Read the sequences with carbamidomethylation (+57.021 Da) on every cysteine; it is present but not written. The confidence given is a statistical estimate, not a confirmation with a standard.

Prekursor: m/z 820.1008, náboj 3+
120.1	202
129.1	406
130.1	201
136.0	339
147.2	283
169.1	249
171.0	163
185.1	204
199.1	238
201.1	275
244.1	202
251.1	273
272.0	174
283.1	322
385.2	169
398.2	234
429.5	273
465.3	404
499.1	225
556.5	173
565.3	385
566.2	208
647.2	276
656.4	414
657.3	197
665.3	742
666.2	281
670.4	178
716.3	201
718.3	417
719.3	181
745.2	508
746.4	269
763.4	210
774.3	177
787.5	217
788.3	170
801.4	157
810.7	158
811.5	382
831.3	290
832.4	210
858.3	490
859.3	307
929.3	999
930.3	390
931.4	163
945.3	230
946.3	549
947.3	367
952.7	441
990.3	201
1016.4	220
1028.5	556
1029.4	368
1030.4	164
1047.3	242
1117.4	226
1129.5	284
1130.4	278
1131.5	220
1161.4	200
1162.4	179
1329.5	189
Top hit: KETCLILAVTPANTDLANSDALK, 99%
Molecular formula: C105H180N28O37S; Matched intensity: 46%; Bonds covered: 11 of 22
Annotation: 647.2 y6, 718.3 y7, 831.3 y8, 946.3 y9, 1047.3 y10, 1161.4 y11, 1329.5 y13, 665.3 y13^2+, 716.3 y14^2+, 745.2 b6, 858.3 b7, 929.3 b8, 465.3 b8^2+, 1028.5 b9, 1129.5 b10, 565.3 b10^2+, 719.3 y7 M+1, 859.3 b7 M+1, 930.3 b8 M+1, 947.3 y9 M+1, 1029.4 b9 M+1, 1162.4 y11 M+1

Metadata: The study covers Drosophila melanogaster and Homo sapiens. Recorded for this sample: strain: S2. Digestion was done with trypsin. The mass spectrometer used for acquisition was Orbitrap Fusion. Expect fragment mass errors of up to 0.5 m/z.